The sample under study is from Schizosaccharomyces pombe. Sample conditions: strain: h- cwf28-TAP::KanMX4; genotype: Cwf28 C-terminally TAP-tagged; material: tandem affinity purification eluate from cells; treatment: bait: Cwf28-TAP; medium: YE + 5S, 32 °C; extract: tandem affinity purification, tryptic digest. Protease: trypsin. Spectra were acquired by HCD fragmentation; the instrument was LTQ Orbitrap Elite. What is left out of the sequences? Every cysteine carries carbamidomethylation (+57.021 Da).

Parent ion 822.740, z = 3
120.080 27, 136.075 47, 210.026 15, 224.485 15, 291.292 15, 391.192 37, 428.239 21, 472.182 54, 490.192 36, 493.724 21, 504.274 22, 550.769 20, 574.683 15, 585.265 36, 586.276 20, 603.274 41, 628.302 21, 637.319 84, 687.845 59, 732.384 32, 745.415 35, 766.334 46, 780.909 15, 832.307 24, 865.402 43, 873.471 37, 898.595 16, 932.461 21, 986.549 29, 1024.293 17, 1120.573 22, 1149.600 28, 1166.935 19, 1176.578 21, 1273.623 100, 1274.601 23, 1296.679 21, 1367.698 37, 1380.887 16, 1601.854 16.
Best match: (pyro)-QNYTLYVGGITPTDDIEEIVSR
ID confidence: 90%
Modified residues: cyclisation to pyroglutamate on the N-terminus | Explained intensity: 52% | Backbone bonds with an ion: 8 of 21 | Source protein: Pre-mRNA-splicing factor cwf2 (cwf2, P87126) | Protein positions: 172-193 | Organism: Schizosaccharomyces pombe
Labelled peaks: 732.384 is y(6); 1176.578 is y(10); 1273.623 is y(11); 637.319 is y(11)(2+); 687.845 is y(12)(2+); 932.461 is y(17)(2+); 490.192 is b(4); 603.274 is b(5); 766.334 is b(6); 865.402 is b(7); 628.302 is y(11)-18(2+); 472.182 is b(4)-18; 585.265 is b(5)-18; 136.075 is Imm-Y